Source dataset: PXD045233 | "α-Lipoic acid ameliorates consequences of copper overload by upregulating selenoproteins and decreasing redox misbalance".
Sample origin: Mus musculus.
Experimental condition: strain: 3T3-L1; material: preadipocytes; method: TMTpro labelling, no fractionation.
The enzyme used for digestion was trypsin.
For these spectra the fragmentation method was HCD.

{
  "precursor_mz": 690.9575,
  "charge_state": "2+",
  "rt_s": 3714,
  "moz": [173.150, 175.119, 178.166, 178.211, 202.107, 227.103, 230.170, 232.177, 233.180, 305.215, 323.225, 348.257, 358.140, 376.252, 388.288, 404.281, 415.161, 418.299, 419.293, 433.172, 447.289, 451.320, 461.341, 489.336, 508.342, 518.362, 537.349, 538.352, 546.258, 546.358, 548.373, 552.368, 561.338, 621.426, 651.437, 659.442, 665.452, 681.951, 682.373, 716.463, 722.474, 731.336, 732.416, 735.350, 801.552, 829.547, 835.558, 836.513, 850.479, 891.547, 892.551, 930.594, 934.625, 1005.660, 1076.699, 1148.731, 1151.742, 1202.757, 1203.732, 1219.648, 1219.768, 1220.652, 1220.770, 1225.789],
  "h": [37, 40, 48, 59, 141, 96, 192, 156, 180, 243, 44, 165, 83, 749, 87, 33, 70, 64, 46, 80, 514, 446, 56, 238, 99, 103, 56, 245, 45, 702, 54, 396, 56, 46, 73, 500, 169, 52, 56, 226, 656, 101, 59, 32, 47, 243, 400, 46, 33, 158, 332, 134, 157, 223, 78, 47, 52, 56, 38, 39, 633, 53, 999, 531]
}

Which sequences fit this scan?
1. (tmtpro)-AAVIGLTK(tmtpro) | 0.99

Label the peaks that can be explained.
- intact tag, 305.215
- a1, 348.257
- b1, 376.252
- a2, 419.293
- b2, 447.289
- y1, 451.320
- a3, 518.362
- b3, 546.358
- y2, 552.368
- b4, 659.442
- y3, 665.452
- prec-H2O++, 681.951
- b5, 716.463
- y4, 722.474
- a6, 801.552
- b6, 829.547
- y5, 835.558
- b7, 930.594
- y6, 934.625
- y7, 1005.660

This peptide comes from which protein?
Dehydrogenase/reductase SDR family member 6 (Bdh2, Q8JZV9), residues 152 to 159.

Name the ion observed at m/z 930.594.
mz=930.594; ion=b7; description=the first 7 residues (AAVIGLT), charge 1+

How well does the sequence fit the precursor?
That is an error of +0.5 ppm, since the calculated m/z is 690.9571.

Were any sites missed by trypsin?
No, none.